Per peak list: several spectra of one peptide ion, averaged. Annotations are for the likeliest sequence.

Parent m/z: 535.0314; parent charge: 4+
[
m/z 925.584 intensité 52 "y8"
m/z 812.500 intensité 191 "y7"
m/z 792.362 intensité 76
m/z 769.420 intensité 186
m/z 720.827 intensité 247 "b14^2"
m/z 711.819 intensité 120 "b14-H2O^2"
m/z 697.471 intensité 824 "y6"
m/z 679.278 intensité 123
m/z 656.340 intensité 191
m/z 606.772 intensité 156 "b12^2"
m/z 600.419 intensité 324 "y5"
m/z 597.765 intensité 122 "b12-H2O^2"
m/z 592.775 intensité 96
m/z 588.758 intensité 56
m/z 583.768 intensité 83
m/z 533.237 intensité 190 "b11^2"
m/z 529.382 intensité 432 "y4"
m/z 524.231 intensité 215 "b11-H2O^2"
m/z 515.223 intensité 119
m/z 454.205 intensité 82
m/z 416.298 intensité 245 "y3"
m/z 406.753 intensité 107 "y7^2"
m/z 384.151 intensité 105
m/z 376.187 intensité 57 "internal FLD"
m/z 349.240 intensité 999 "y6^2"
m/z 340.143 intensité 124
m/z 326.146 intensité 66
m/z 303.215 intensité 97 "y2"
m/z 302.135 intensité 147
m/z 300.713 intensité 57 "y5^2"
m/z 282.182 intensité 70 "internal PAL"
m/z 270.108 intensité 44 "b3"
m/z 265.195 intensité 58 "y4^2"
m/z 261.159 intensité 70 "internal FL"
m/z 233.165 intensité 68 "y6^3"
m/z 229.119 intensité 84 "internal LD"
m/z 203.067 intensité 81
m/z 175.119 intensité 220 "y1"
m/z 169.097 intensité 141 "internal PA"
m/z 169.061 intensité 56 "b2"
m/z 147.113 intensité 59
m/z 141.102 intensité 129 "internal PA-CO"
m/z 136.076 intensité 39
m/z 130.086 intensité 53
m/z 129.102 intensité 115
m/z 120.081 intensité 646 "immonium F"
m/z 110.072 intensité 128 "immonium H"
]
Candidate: Q[Gln->pyro-Glu]GTDTGHLNGTFLDPALIKR (99%)
PTMs: cyclisation to pyroglutamate on Q1
Chemical formula: C94H149N27O30
Calculated mass: 2136.0964 Da
Bond coverage: 11 of 19
Stretches of unproven order: Q1-G2, D4-T11

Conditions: Derived from Escherichia coli. These are HCD spectra.